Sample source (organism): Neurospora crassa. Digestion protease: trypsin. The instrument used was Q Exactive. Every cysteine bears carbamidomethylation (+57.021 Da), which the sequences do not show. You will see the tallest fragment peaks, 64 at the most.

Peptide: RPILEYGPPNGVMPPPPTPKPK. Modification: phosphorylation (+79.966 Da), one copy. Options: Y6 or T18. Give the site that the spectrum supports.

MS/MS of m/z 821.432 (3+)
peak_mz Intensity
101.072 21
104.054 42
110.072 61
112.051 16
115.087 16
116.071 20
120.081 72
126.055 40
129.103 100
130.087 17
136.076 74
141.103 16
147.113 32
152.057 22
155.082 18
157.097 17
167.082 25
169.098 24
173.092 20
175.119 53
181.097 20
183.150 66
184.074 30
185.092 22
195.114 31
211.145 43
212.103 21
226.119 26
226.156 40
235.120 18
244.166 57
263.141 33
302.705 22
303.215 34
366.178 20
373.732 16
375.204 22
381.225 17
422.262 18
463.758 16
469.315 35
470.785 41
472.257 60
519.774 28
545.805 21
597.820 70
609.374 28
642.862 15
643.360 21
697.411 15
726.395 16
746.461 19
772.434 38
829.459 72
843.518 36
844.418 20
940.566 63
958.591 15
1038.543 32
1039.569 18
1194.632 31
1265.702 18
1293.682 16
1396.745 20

Answer: T18 (RPILEYGPPNGVMPPPPT(+79.97)PKPK). Judged by b11++ at 597.820, b6+ at 772.434 and b7+ at 829.459, the fit is to T18 and not to Y6.

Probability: 90%
Ions assigned:
  147.11 y1+ +K
  244.17 y2+ +P
  469.32 y4+ +PK
  1038.54 y9+
  519.77 y9++
  609.37 b5+
  772.43 b6+ +Y
  829.46 b7+ +G
  463.76 b8++ +P
  1194.63 b11+ +PNG
  597.82 b11++
  1293.68 b12+ +V
  129.10 y1-H2O+
  130.09 y1-NH3+
  226.16 y2-H2O+
  746.46 y7-H3PO4+
  373.73 y7-H3PO4++
  843.52 y8-H3PO4+
  422.26 y8-H3PO4++
  940.57 y9-H3PO4+
  470.79 y9-H3PO4++
  175.12 b3-H2O++
  1265.70 a12+
  155.08 int(GP)
  157.10 int(GV)
  183.15 int(PI-CO)
  195.11 int(PP)
  211.15 int(PI)
  212.10 int(PN)
  366.18 int(GPPN)
  104.05 imm(M)
  136.08 imm(Y)